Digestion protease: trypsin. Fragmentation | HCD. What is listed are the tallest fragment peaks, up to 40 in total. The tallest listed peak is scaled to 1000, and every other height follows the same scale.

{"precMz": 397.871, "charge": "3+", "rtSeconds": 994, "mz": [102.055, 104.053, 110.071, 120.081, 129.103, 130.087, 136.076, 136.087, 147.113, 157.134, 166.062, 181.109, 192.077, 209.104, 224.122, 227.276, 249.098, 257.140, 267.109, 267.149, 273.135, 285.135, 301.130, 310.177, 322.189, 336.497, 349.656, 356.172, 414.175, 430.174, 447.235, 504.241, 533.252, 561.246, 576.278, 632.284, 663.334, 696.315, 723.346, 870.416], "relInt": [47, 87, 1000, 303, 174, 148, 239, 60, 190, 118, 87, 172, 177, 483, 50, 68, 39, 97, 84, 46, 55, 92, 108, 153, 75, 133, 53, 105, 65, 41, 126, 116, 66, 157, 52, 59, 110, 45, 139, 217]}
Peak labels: 102.055: immonium E, 110.071: immonium H, 120.081: immonium F, 129.103: y1-18, 130.087: y1-17, 136.076: immonium Y, 147.113: y1, 157.134: a2, 181.109: internal AH-28, 209.104: internal AH, 224.122: y3^2+, 249.098: internal EH-18, 257.140: internal HF-28, 267.109: internal EH, 273.135: internal HY-28, 285.135: internal HF, 301.130: internal HY, 310.177: y2, 322.189: b3, 336.497: y7^3+, 356.172: internal AHF, 414.175: internal FEH, 430.174: internal EHY, 447.235: y3, 504.241: y7^2+, 561.246: internal HFFE, 576.278: y4, 723.346: y5, 870.416: y6
Match: IAHFFEHYK
Chance of being right: 99%
Modified residues: none; Elemental formula: C59H78N14O13; Calculated mass: 1190.5873 Da; Bonds covered: 7 of 8; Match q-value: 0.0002; Cleavage: one end was not made by the enzyme; Stretches of unproven order: I1-A2